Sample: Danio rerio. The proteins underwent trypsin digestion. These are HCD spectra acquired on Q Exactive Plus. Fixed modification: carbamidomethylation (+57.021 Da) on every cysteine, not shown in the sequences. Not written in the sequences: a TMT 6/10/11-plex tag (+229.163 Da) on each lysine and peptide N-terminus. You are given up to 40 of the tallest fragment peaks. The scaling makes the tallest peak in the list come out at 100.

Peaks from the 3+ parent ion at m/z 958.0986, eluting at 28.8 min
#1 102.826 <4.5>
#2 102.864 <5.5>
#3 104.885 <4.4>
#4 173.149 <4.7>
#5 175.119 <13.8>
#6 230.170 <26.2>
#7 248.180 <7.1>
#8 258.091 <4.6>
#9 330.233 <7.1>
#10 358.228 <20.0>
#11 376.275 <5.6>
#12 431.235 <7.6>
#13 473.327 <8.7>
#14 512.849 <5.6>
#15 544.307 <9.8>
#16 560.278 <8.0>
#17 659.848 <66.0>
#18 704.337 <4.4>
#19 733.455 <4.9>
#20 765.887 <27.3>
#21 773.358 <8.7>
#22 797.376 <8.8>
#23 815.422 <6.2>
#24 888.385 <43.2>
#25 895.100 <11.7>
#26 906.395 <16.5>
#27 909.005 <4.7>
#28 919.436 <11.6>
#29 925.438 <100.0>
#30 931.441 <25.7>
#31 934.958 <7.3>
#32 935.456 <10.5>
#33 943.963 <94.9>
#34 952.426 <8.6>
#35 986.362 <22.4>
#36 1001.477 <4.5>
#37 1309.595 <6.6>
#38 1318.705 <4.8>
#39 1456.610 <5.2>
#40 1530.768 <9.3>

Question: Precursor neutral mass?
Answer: 2871.274 Da. Working: subtract the proton mass 1.00728 from the m/z, then multiply by 3.

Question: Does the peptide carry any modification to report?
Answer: Yes: phosphorylation on S4.

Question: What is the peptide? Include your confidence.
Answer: QWCS(+79.97)DPCVPDGKNTEEQQR (prob. 0.99)

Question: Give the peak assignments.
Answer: 175.119: y1, 431.235: y3, 560.278: y4, 659.848: y9++, 1530.768: y11, 765.887: y11++, 815.422: y12++, 943.963: y14++, 1001.477: y15++, 358.228: b1, 544.307: b2, 704.337: b3, 986.362: b5, 934.958: y14-H2O++, 935.456: y14-NH3++, 773.358: b4-H3PO4, 888.385: b5-H3PO4, 1456.610: b10-H3PO4, 330.233: a1, 925.438: p-H3PO4+++, 952.426: p-NH3+++, 258.091: PC internal, 230.170: intact tag

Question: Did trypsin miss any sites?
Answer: The sequence shows 1: after K12.

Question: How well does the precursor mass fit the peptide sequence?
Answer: Compared with the calculated m/z (958.0980), the error amounts to +0.6 ppm.

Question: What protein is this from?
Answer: Mitogen-activated protein kinase kinase kinase kinase (map4k2, Q1RLZ2), residues 456 to 474.

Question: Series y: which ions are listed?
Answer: y1, y3, y4, y9, y11, y12, y14 and y15.